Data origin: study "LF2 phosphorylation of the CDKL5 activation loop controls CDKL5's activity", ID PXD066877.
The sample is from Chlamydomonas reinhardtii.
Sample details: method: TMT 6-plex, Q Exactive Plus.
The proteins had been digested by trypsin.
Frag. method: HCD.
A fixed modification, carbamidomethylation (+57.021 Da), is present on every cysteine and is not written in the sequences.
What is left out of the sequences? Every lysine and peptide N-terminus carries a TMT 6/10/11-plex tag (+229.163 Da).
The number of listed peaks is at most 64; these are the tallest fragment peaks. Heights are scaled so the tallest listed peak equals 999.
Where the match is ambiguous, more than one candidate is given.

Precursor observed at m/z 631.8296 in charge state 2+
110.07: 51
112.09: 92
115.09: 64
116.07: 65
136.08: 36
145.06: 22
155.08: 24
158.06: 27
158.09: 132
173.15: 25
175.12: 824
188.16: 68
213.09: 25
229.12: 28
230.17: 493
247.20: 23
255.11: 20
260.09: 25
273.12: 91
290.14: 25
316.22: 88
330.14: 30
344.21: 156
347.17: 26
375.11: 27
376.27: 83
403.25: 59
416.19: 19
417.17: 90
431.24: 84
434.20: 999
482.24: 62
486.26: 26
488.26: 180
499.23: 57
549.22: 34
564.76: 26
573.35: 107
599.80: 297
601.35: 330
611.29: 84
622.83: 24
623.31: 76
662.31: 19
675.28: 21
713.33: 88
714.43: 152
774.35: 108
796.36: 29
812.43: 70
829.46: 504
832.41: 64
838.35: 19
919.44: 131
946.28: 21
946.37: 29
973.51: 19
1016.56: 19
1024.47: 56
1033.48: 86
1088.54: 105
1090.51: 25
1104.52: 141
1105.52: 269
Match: NSGLLDSGDR
Match probability: 99%
Modified residues: only the fixed ones
Elemental formula: C48[13C]4H88N15[15N]O20
Explained intensity: 72%
Backbone bonds with an ion: 9 of 9
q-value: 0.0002
Organism: Chlamydomonas reinhardtii
Peaks accounted for: 175.12 [y1 +R] | 290.14 [y2 +D] | 347.17 [y3 +G] | 434.20 [y4 +S] | 549.22 [y5 +D] | 662.31 [y6 +L] | 832.41 [y8 +GL] | 919.44 [y9 +S] | 344.21 [b1 +N] | 431.24 [b2 +S] | 488.26 [b3 +G] | 601.35 [b4 +L] | 714.43 [b5 +L] | 829.46 [b6 +D] | 973.51 [b8 +SG] | 1088.54 [b9 +D] | 158.09 [y1-NH3] | 273.12 [y2-NH3] | 330.14 [y3-NH3] | 416.19 [y4-H2O] | 417.17 [y4-NH3] | 812.43 [b6-NH3] | 316.22 [a1] | 403.25 [a2] | 573.35 [a4] | 622.83 [precursor-H2O^2] | 623.31 [precursor-NH3^2] | 145.06 [internal SG] | 229.12 [internal LD] | 260.09 [internal DSG] | 375.11 [internal DSGD] | 112.09 [R-NH3 immonium] | 230.17 [tag ion]